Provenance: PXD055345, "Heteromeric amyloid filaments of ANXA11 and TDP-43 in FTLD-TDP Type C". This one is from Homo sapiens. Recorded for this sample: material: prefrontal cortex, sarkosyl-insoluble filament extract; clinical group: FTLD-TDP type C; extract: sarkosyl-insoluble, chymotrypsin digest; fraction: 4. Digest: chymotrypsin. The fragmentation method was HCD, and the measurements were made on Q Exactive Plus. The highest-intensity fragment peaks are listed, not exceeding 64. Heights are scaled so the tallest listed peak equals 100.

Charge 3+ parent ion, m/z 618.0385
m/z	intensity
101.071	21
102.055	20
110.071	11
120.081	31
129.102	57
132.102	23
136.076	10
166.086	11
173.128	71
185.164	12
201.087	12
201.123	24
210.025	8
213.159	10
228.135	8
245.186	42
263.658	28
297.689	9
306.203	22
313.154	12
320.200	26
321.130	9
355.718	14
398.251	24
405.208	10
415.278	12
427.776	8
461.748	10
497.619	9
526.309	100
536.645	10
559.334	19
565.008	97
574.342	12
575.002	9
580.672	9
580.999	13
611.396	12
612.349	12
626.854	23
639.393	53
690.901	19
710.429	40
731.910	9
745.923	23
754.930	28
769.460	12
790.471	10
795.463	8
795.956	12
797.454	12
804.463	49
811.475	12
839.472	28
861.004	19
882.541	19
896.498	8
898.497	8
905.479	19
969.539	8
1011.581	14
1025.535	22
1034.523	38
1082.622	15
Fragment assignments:
  526.309 b4
  639.393 b5
  804.463 b14++
  245.186 y2
  710.429 b6
  754.930 b13++
  263.658 b4++
  839.472 b7
  320.200 b5++
  398.251 b3
  132.102 y1
  745.923 b13-H2O++
  626.854 b11++
  1025.535 b9
  101.071 imm. Q
  102.055 imm. E
  861.004 b15++
  690.901 b12++
  355.718 b6++
  795.956 b14-NH3++
  185.164 internal VL-CO
  811.475 a7
  201.087 internal AE
  611.396 a5
  213.159 internal VL
  896.498 b8
  795.463 b14-H2O++
  228.135 internal QV
Matches: {"RIQQIAEGEKVKQVLL": "99%"}
Modified residues: none
Formula: C82H146N24O24
Theoretical neutral mass: 1851.0942 Da
Precursor error: -0.3 ppm
Explained intensity: 51%
Cleavages seen: 12 of 15
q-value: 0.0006
From protein: Flotillin-2 (FLOT2, Q14254)
Protein positions: 296-311
Protein's organism: Homo sapiens
Precursor neutral mass: 1851.094 Da
Peptide ends: one end was not made by the enzyme
Order not fixed by the main ion series: R1-Q3, K10-V11